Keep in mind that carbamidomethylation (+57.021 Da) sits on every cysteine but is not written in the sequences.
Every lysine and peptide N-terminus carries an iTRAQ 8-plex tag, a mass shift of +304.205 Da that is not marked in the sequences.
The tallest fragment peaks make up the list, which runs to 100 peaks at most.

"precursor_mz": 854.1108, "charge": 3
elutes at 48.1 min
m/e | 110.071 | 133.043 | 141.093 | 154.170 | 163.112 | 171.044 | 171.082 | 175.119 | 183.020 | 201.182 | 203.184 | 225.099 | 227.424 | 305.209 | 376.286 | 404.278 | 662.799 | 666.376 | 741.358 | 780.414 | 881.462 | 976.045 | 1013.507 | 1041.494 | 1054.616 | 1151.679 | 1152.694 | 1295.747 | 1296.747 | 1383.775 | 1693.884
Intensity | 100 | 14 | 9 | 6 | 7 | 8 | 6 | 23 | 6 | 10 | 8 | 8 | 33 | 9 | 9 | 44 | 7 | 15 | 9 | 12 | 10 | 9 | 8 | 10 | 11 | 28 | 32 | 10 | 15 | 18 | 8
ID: VFDNTCHSGSPGGNQALLLLR
Estimated confidence: 0.90
Calculated mass: 2559.3171 Da; Explained intensity: 63%; Bonds covered: 9 of 20; Stretches of unproven order: F2-D3, H7-S8, G9-S10, G12-L20
What each peak is: H immonium at 110.071 | C(cam) immonium at 133.043 | y_1 at 175.119 | internal HS at 225.099 | tag ion at 305.209 | a_1 at 376.286 | b_1 at 404.278 | b_3 at 666.376 | b_4 at 780.414 | b_5 at 881.462 | b_6 at 1041.494 | y_10 at 1054.616 | y_11 at 1151.679 | y_13 at 1295.747 | y_13 isotope at 1296.747

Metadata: Sample from Capra hircus. Conditions of this sample: strain: Anhui white goat; material: ovary; itraq mix: prepubertal and pubertal ovaries. enzyme=trypsin. Instrument: Q Exactive HF.